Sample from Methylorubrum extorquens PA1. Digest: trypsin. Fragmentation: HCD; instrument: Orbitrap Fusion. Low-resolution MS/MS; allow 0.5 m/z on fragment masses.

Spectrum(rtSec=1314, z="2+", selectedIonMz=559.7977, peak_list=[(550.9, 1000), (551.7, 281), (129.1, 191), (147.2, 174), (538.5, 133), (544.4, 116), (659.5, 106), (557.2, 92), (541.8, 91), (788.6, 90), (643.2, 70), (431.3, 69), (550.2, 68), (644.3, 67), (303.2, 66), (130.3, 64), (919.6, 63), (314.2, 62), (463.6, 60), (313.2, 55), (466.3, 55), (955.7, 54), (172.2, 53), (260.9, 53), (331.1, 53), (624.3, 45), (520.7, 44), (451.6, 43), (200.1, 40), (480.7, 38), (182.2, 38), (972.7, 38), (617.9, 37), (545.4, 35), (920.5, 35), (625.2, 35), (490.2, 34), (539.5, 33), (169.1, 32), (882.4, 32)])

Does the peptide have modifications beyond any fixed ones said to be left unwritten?
No reportable modification.

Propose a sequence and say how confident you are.
QAMEDLKGVK (prob. 99%)

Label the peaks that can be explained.
550.9 prec-H2O++; 129.1 y1-H2O; 147.2 y1; 544.4 y5; 659.5 y6; 557.2 b5-H2O; 788.6 y7; 431.3 y4; 919.6 y8; 314.2 b3-NH3; 313.2 b3-H2O; 955.7 b9-NH3; 172.2 a2; 331.1 b3; 200.1 b2; 182.2 b2-H2O; 545.4 y5 13C; 920.5 y8 13C

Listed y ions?
y1, y4, y5, y6, y7 and y8.

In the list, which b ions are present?
b2 and b3.

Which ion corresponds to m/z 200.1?
That peak, m/z 200.1, is b2: the first 2 residues (QA), charge 1+.

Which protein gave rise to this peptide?
3-oxoacyl-[acyl-carrier-protein] synthase 1 (BK022_06490, A0A1S1P8F4), residues 281 to 290 (not unique: other genes encoding it, 1).